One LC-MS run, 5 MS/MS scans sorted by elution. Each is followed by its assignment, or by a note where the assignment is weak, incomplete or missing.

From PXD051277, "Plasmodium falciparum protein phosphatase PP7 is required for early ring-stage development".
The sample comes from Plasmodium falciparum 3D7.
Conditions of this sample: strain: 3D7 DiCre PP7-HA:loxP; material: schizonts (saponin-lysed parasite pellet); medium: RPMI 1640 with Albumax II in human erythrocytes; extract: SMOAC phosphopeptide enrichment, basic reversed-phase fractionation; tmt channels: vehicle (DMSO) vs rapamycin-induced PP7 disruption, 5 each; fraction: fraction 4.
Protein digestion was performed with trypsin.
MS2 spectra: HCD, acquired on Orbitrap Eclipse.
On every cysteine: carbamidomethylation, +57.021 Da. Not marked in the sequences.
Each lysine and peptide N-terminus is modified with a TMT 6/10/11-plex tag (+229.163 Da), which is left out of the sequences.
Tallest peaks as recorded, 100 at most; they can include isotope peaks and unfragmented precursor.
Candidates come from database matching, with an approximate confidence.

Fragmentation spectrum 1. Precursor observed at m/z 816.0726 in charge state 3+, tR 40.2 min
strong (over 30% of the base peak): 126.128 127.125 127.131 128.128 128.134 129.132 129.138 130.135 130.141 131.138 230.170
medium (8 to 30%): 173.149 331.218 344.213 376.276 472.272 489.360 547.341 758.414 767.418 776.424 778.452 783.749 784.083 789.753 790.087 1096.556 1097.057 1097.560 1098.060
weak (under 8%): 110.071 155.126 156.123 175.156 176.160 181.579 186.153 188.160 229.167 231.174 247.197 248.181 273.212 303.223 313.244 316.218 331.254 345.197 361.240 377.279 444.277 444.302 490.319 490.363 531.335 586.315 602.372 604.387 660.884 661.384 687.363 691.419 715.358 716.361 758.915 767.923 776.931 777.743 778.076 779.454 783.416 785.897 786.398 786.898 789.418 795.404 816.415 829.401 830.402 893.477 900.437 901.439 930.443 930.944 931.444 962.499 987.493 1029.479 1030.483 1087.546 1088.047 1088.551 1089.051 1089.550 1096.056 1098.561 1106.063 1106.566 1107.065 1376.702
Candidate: NQNENAEKS(ph)DSSDLK
Confidence in the match: high, 99%
Assignments: cleaved tag = 230.170, reporter ion = 127.125, reporter ion = 128.128, reporter ion = 127.131, reporter ion = 126.128, reporter ion = 128.134, reporter ion = 129.132, reporter ion = 129.138, reporter ion = 130.135, reporter ion = 131.138, reporter ion = 130.141, y2 = 489.360, y1 = 376.276, b1 = 344.213, y5 = 778.452, b2 = 472.272, b13-H3PO4²⁺ 13C = 930.944, b4 = 715.358, cleaved tag 13C = 231.174, y2 13C = 490.363, b7 = 1029.479, b3 = 586.315, precursor-H3PO4³⁺ = 783.416, b5 = 829.401, y5 13C = 779.454, b10-H3PO4²⁺ 13C = 786.398, b6 = 900.437, a1 = 316.218, b13-H3PO4²⁺ = 930.443, b10-H3PO4²⁺ = 785.897, a4 = 687.363, a2 = 444.277, y7-H3PO4 = 962.499, b5 13C = 830.402, y1 13C = 377.279, b7 13C = 1030.483, b13-H3PO4²⁺ 13C2 = 931.444, b6 13C = 901.439, y4 = 691.419, b10-H3PO4²⁺ 13C2 = 786.898, b4 13C = 716.361, y6 = 893.477, y3 = 604.387

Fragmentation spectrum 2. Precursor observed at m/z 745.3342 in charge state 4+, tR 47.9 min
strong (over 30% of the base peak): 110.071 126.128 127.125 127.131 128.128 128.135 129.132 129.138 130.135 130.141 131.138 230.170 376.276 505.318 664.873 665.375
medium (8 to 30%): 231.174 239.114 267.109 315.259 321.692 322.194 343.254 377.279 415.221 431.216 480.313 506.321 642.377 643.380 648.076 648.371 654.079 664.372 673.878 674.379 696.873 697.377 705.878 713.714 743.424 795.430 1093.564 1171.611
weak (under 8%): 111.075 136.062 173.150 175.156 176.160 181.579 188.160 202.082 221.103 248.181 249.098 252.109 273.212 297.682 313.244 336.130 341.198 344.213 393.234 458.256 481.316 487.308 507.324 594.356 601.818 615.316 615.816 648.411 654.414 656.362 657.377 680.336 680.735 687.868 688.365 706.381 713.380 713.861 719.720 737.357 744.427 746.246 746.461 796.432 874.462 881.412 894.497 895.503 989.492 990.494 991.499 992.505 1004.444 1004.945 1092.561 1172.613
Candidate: IHNSNVS(ph)EHEGGSSNMDMTHEK
Confidence in the match: fairly high, 95%
Assignments: cleaved tag = 230.170, imm. H = 110.071, y1 = 376.276, reporter ion = 129.132, reporter ion = 128.135, reporter ion = 130.135, reporter ion = 129.138, reporter ion = 128.128, reporter ion = 127.131, reporter ion = 127.125, reporter ion = 131.138, y2 = 505.318, reporter ion = 130.141, reporter ion = 126.128, y3 = 642.377, y2 13C = 506.321, y1 13C = 377.279, y3²⁺ = 321.692, b1 = 343.254, y3 13C = 643.380, cleaved tag 13C = 231.174, b2 = 480.313, y4 = 743.424, a1 = 315.259, y3²⁺ 13C = 322.194, b8-H3PO4 13C = 1093.564, b5 = 795.430, y4 13C = 744.427, b5 13C = 796.432, b8-H3PO4 = 1092.561, y2-H2O = 487.308, b4²⁺ = 341.198, y6 13C = 990.494, imm. H 13C = 111.075, b3 = 594.356, y2 13C2 = 507.324, b9-H3PO4²⁺ = 615.316, b2 13C = 481.316, internal-GGS = 202.082, y6 = 989.492, y6 13C2 = 991.499, b3²⁺ = 297.682, b9-H3PO4²⁺ 13C = 615.816, y5 = 874.462, y6 13C3 = 992.505, b6 = 894.497, b6 13C = 895.503

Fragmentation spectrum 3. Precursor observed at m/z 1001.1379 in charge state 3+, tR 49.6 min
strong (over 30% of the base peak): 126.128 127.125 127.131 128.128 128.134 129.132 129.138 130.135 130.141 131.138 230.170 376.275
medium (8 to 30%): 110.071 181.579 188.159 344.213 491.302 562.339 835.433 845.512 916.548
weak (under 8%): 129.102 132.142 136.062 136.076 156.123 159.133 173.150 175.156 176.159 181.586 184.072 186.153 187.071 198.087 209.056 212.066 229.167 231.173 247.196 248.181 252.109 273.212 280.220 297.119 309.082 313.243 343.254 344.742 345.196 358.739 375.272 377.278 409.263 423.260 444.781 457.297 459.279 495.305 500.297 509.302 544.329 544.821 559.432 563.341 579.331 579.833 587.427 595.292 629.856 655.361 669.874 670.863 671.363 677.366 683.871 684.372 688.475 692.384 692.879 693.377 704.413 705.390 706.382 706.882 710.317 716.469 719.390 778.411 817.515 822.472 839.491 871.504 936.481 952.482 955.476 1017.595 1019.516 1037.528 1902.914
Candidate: KEEATAS(ph)TS(ph)GAANQTTGTDADK
Confidence in the match: low, 60%
Next best: KEEATAS(ph)TSGAANQT(ph)TGTDADK (very low, 30%)
Positional isomers that this scan does not fully resolve.
Assignments (first sequence): cleaved tag = 230.170, reporter ion = 128.134, reporter ion = 131.138, reporter ion = 128.128, reporter ion = 127.125, reporter ion = 127.131, reporter ion = 129.132, reporter ion = 129.138, y1 = 376.275, reporter ion = 126.128, reporter ion = 130.135, reporter ion = 130.141, y3 = 562.339, y6 = 835.433, y2 = 491.302, b4 = 916.548, b3 = 845.512, b7-H3PO4²⁺ = 579.331, b1 = 587.427, b3²⁺ = 423.260, b5²⁺ = 509.302, y4 = 677.366, y7 = 936.481, cleaved tag 13C = 231.173, b5 = 1017.595, y8 = 1037.528, y5 = 778.411, b6²⁺ = 544.821, b2²⁺ = 358.739, a3 = 817.515, b5-H2O²⁺ = 500.297, y3-H2O = 544.329, y1 13C = 377.278, y3 13C = 563.341, b7-H3PO4²⁺ 13C = 579.833, b2 = 716.469, a1 = 559.432, b8-H3PO4²⁺ = 629.856, a2 = 688.475, y8-H2O = 1019.516, reporter ion 13C = 132.142

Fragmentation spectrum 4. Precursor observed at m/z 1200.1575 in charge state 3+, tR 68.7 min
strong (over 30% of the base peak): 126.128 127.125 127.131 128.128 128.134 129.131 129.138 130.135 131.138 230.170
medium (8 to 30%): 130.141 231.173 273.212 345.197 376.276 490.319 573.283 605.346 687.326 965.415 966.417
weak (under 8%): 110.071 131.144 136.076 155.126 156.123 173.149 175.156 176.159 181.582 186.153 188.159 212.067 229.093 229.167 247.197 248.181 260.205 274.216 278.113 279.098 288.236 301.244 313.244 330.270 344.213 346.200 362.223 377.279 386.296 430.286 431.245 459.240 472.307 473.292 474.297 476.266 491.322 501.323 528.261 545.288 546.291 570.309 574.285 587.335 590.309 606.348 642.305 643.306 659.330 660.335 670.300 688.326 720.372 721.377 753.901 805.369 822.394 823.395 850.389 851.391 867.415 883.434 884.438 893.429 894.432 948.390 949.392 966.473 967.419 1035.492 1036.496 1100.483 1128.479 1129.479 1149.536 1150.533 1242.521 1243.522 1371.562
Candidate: DNNNYDYNENS(ph)YDKNS(ph)M(ox)YDDNK
Confidence in the match: very low, 30%
Next best: DNNNYDYNENSY(ph)DKNS(ph)M(ox)YDDNK (very low, 25%); DNNNYDYNENS(ph)Y(ph)DKNSM(ox)YDDNK (very low, 20%); DNNNYDYNENSY(ph)DKNSM(ox)Y(ph)DDNK (very low, 10%)
Positional isomers that this scan does not fully resolve.
Assignments (first sequence): cleaved tag = 230.170, reporter ion = 127.125, reporter ion = 128.128, reporter ion = 127.131, reporter ion = 129.131, reporter ion = 128.134, reporter ion = 126.128, reporter ion = 130.135, reporter ion = 129.138, reporter ion = 131.138, reporter ion = 130.141, y2 = 490.319, b6 = 965.415, b1 = 345.197, y1 = 376.276, b6 13C = 966.417, b4 = 687.326, y3 = 605.346, cleaved tag 13C = 231.173, b3 = 573.283, b2 = 459.240, a3 = 545.288, imm. Y = 136.076, a5 = 822.394, b6-NH3 = 948.390, y2 13C = 491.322, a4 = 659.330, a2 = 431.245, b6-NH3 13C = 949.392, b5 = 850.389, b4 13C = 688.326, y2-NH3 = 473.292, b6 13C2 = 967.419, y2-H2O = 472.307, a5 13C = 823.395, y4 = 720.372, b5 13C = 851.391, y5 13C = 884.438, y5 = 883.434, y1 13C = 377.279, b7 = 1128.479, y3 13C = 606.348, b4-NH3 = 670.300, b1 13C = 346.200, b8 13C = 1243.522, y2-NH3 13C = 474.297, b8 = 1242.521, a4 13C = 660.335, reporter ion = 131.144, b3 13C = 574.285, b7 13C = 1129.479, y4 13C = 721.377, a7 = 1100.483, y3-H2O = 587.335, a3 13C = 546.291, b9 = 1371.562, y6-CH4SO = 966.473

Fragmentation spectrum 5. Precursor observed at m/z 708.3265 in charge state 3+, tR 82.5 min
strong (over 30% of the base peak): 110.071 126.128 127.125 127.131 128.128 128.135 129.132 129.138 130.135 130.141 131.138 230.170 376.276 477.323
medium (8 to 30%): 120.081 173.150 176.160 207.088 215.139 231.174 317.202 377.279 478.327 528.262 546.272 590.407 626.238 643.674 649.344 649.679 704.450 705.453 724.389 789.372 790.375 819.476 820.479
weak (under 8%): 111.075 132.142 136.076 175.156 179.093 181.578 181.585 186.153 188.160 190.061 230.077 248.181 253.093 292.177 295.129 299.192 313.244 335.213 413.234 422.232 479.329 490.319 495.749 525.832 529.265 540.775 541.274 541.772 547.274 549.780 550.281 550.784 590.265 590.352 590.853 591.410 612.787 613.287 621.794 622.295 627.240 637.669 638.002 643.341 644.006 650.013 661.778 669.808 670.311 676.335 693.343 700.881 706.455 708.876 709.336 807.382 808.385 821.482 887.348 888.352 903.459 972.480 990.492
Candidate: S(ph)NDFNIS(ph)HDNITK
Confidence in the match: high, 99%
Assignments: cleaved tag = 230.170, reporter ion = 128.135, reporter ion = 129.132, reporter ion = 131.138, imm. H = 110.071, reporter ion = 130.135, reporter ion = 129.138, reporter ion = 127.131, reporter ion = 130.141, reporter ion = 128.128, y2 = 477.323, reporter ion = 127.125, y1 = 376.276, reporter ion = 126.128, y4 = 704.450, y2 13C = 478.327, imm. F = 120.081, b3-H3PO4 = 528.262, y5 = 819.476, y4 13C = 705.453, y5 13C = 820.479, b3 = 626.238, cleaved tag 13C = 231.174, b5-H3PO4 = 789.372, y1 13C = 377.279, y3 = 590.407, b3-H3PO4 13C = 529.265, b5 = 887.348, b3 13C = 627.240, b5 13C = 888.352, y5 13C2 = 821.482, y4 13C2 = 706.455, imm. H 13C = 111.075, y2 13C2 = 479.329, b2-H3PO4 = 413.234, reporter ion 13C = 132.142